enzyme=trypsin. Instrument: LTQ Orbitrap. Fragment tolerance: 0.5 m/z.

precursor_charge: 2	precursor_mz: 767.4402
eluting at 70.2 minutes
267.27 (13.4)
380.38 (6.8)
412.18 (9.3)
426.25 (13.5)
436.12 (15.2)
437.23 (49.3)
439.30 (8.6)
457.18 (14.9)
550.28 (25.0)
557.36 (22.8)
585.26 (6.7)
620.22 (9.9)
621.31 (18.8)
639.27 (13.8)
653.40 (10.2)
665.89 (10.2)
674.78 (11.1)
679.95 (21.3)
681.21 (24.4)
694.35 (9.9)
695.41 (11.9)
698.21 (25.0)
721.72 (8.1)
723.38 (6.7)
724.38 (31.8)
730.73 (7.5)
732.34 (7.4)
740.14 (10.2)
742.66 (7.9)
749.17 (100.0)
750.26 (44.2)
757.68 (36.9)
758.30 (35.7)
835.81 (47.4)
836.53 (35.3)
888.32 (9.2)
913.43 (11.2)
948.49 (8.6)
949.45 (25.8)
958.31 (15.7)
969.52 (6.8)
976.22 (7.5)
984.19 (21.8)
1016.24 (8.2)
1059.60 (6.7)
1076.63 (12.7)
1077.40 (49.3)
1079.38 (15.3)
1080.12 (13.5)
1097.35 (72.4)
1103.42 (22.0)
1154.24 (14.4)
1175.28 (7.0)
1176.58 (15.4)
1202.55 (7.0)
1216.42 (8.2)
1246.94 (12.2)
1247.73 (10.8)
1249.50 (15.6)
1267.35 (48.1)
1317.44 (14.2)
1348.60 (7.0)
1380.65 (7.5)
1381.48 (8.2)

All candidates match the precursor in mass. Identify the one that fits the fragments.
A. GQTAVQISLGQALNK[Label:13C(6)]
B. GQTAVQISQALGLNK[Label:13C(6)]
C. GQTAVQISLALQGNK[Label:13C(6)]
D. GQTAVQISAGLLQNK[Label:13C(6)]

Best fit: B
Tally of matched b and y ions: 16 for A, 22 for B, 15 for C and 16 for D.

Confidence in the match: 99%
Fragment matches:
- y7, 749.17
- b11, 1097.35
- y4, 437.23
- y10, 1077.40
- b13, 1267.35
- y7 M+1, 750.26
- parent-H2O++, 758.30
- y8, 836.53
- y9, 949.45
- b7, 698.21
- y5, 550.28
- b7-NH3, 681.21
- b10, 984.19
- y6, 621.31
- b13-H2O, 1249.50
- y11, 1176.58
- b11-H2O, 1079.38
- b5, 457.18
- y2, 267.27
- b9, 913.43
- y13++, 674.78
- b14, 1381.48
- y7-NH3, 732.34
- y13, 1348.60
- y3, 380.38
- y10-H2O, 1059.60
- b6, 585.26